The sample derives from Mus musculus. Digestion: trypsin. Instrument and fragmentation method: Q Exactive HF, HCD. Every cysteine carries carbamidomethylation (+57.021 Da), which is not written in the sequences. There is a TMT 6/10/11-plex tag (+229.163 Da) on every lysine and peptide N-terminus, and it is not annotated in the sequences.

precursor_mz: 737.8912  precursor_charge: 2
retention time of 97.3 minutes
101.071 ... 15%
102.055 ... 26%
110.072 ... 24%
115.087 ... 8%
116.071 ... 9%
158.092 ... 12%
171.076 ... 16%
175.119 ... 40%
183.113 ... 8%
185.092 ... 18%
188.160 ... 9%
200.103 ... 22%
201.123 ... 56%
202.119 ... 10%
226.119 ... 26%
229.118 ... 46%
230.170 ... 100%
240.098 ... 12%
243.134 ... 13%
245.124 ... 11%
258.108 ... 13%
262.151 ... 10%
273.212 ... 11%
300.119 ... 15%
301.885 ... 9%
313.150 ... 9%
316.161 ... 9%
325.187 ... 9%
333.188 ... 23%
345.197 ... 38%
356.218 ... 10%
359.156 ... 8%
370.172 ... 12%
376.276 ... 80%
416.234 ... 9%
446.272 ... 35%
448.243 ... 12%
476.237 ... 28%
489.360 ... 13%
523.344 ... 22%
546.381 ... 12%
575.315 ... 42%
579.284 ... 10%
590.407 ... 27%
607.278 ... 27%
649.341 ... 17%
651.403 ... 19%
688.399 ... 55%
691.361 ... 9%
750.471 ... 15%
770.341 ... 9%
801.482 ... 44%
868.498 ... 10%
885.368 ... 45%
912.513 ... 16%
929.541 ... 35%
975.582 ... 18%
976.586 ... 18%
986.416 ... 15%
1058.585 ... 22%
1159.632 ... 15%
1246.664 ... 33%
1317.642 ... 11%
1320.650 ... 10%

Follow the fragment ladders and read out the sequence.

Precursor m/z 737.8912, charge 2+, neutral mass 1473.768 Da.

The y series is read from the C-terminus and starts from water plus a proton (19.018):
y1 376.276: +357.258 = K(+229.16)
y2 489.360: +113.084 = L/I
y3 590.407: +101.047 = T
y5 868.498: +278.091 = maybe D + Y, or F + M, or M + M(+15.99); order not shown
MH+ minus the last y ion: 606.28 = a gap (residues unknown)

Take a proton (1.007) as the start and read the b series from the N-terminus:
b1 345.197: +344.190 = D with the terminal +229.16
b2 476.237: +131.040 = M
b3 607.278: +131.041 = M
b4 770.341: +163.063 = Y
b5 885.368: +115.027 = D
b6 986.416: +101.048 = T
Step from the last b ion to MH+ less water: 470.35 = maybe K(+229.16) + L/I; order not shown

Assigned peptide DMMYDTIK, theoretical mass 1473.761 Da. Caveat: nothing in these steps tells L from I.

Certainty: confident, 99%
Fragment ions:
  230.170 tag ion
  345.197 b1+
  376.276 y1+
  448.243 a2+
  476.237 b2+
  489.360 y2+
  579.284 a3+
  590.407 y3+
  607.278 b3+
  770.341 b4+
  868.498 y5+
  885.368 b5+
  986.416 b6+